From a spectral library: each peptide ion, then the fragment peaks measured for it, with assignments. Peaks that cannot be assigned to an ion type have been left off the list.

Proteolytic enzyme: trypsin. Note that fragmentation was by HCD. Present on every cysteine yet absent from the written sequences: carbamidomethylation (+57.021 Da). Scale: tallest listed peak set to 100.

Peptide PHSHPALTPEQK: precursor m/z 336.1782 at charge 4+
101.071 6 imm(Q)
102.055 8 imm(E)
110.071 21 imm(H)
129.102 70 y(1)-H2O
141.102 24 internal PA-CO
147.113 33 y(1)
169.097 25 internal PA
197.103 6 internal HS-CO
199.108 12 internal TP
207.124 5 a(2)
225.098 15 internal HS
227.103 15 internal PE
235.119 44 b(2)
251.137 9 y(4)++
257.161 23 y(2)-H2O
258.145 42 y(2)-NH3
275.171 12 y(2)
282.181 8 internal PAL
305.148 4 b(6)-H2O++
322.152 5 b(3)
355.161 9 internal PEQ
362.157 8 internal HSH
386.203 43 y(3)-H2O
393.188 6 internal SHPA
404.210 4 y(3)
412.215 3 b(8)-H2O++
431.215 12 a(4)
459.210 100 b(4)
501.266 12 y(4)
556.263 37 b(5)
599.305 84 a(6)
627.300 77 b(6)
740.382 8 b(7)
Certainty: 0.99

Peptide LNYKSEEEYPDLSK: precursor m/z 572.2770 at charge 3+
102.055 15 imm(E)
129.102 40 y(1)-H2O
136.075 84 imm(Y)
147.112 9 y(1)
200.138 5 a(2)
213.087 15 internal PD
217.082 3 internal SE
228.134 17 b(2)
234.145 14 y(2)
250.118 9 internal NY-CO
259.091 3 internal EE
278.113 4 internal NY
292.165 6 internal YK
326.171 9 internal PDL
347.229 17 y(3)
361.690 5 y(6)++
379.198 3 internal YKS
391.195 3 b(3)
413.202 6 internal PDLS
462.255 10 y(4)
475.166 4 internal SEEE
502.266 2 b(4)-NH3
559.308 100 y(5)
717.354 2 b(6)-H2O
718.339 2 b(6)-NH3
722.370 22 y(6)
735.349 5 y(12)-H2O++
851.414 8 y(7)
864.406 4 b(7)
980.451 6 y(8)
993.452 13 b(8)
1091.479 2 y(9)-H2O
1109.501 5 y(9)
1196.528 23 y(10)
1324.625 13 y(11)
1487.686 14 y(12)
1583.707 5 y(13)-H2O
1601.730 17 y(13)
Certainty: 0.99